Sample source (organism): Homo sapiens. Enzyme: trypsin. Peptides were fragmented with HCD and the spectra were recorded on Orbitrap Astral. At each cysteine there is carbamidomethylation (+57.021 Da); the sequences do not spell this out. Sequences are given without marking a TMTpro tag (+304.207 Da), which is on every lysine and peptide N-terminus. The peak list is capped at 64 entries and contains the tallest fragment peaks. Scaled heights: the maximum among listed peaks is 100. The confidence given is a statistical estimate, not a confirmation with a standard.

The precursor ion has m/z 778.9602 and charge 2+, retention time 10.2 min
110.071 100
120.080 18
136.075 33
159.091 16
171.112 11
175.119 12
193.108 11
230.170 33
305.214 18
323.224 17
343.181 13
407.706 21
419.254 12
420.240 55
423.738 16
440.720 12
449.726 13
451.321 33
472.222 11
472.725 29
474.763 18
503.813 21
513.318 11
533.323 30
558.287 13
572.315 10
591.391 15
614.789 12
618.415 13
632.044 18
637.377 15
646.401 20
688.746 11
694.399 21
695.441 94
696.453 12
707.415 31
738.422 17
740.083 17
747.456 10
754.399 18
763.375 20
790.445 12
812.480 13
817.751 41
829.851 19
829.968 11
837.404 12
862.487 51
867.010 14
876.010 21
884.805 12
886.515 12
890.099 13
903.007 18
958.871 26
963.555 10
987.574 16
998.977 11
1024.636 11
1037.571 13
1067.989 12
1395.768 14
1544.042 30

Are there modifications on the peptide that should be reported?
No reportable modification.

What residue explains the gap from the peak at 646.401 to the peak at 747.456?
The gap comes to 101.055. The residue that fits is threonine (T), residue mass 101.048.

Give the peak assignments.
120.080 = imm(F), 305.214 = tag ion, 420.240 = b1, 451.321 = y1, 533.323 = b2, 618.415 = a3, 646.401 = b3, 695.441 = y3, 747.456 = b4, 862.487 = b5

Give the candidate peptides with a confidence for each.
DIITDPFK
Certainty: 98%

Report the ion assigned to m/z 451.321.
The annotation at m/z 451.321 is y1, which stands for the last residue (K), charge 1+.

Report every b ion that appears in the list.
b1, b2, b3, b4 and b5.

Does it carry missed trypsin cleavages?
Count: 0.